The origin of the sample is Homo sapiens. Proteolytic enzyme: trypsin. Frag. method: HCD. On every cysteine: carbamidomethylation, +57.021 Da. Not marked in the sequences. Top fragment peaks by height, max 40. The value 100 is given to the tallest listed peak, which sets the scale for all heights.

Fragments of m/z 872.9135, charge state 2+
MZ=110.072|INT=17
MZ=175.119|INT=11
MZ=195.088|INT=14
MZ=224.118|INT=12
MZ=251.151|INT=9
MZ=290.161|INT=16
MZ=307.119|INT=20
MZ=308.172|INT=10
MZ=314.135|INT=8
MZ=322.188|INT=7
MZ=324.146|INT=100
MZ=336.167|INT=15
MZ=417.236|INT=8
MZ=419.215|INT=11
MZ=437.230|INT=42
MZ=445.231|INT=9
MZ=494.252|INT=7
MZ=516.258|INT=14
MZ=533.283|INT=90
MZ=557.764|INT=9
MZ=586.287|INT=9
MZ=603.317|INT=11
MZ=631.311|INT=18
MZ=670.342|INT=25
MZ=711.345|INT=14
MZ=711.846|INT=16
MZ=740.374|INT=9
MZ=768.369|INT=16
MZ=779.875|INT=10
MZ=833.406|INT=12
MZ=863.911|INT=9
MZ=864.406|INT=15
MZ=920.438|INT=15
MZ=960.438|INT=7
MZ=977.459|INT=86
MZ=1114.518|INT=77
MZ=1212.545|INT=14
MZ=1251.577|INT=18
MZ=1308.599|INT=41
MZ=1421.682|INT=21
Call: WHLGHHGSYHPNFR (secure, 99%)
PTMs: none
Calculated mass: 1743.8131 Da
Mass error: -0.4 ppm
Backbone bonds with an ion: 12 of 13
Protein match: Arylsulfatase G (ARSG, Q96EG1)
Position in protein: 138-151
Taxon: Homo sapiens
Order not shown by the fragments: P11-N12
Matched peaks: 110.072 is imm. H | 175.119 is y1 | 195.088 is GH internal | 251.151 is HL internal | 308.172 is HLG internal | 322.188 is y2 | 324.146 is b2 | 419.215 is b3-H2O | 437.230 is b3 | 445.231 is HLGH internal | 494.252 is b4 | 516.258 is y4-NH3 | 533.283 is y4 | 557.764 is y9^2 | 603.317 is a5 | 631.311 is b5 | 670.342 is y5 | 711.345 is y12^2 | 711.846 is y12^2 13C | 740.374 is a6 | 768.369 is b6 | 779.875 is y13^2 | 833.406 is y6 | 863.911 is prec-H2O^2 | 864.406 is prec-NH3^2 | 920.438 is y7 | 960.438 is y8-NH3 | 977.459 is y8 | 1114.518 is y9 | 1212.545 is b10 | 1251.577 is y10 | 1308.599 is y11 | 1421.682 is y12